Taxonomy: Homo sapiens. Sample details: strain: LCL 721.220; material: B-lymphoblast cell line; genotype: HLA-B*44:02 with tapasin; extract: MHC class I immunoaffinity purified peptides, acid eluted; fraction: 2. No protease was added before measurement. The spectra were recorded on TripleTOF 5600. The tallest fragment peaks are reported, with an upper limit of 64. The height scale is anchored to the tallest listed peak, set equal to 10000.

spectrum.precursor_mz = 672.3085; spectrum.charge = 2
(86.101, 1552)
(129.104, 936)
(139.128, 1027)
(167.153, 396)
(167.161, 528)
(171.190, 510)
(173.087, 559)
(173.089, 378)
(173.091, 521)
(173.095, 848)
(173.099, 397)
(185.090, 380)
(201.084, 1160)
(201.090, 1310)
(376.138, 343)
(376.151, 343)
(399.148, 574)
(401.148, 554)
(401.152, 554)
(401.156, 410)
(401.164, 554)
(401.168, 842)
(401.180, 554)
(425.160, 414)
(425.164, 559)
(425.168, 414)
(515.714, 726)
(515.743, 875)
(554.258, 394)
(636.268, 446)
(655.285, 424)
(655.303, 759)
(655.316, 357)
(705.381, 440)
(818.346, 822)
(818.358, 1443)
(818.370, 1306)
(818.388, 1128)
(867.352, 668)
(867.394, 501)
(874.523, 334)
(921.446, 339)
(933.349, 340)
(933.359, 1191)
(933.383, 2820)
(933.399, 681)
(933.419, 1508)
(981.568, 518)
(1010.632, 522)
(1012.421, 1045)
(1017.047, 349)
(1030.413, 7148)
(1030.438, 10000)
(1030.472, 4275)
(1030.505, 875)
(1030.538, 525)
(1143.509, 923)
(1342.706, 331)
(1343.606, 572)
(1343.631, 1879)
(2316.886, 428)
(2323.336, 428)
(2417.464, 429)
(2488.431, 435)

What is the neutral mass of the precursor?
Computed: 1342.602 Da. Method: (m/z − 1.00728) × 2.

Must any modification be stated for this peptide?
No reportable modification.

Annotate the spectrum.
554.26	y4
655.30	y5
818.37	y6
933.40	y7
1030.44	y8
1143.51	y9
201.08	b2
401.18	y6-NH3 2+
1012.42	y8-H2O
173.09	a2
1343.61	precursor
376.15	PDY internal

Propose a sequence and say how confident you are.
AEIPDYTRESY 99%

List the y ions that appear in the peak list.
y4, y5, y6, y7, y8 and y9.

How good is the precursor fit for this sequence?
Taking 672.3093 as the calculated m/z, the error equals -1.2 ppm.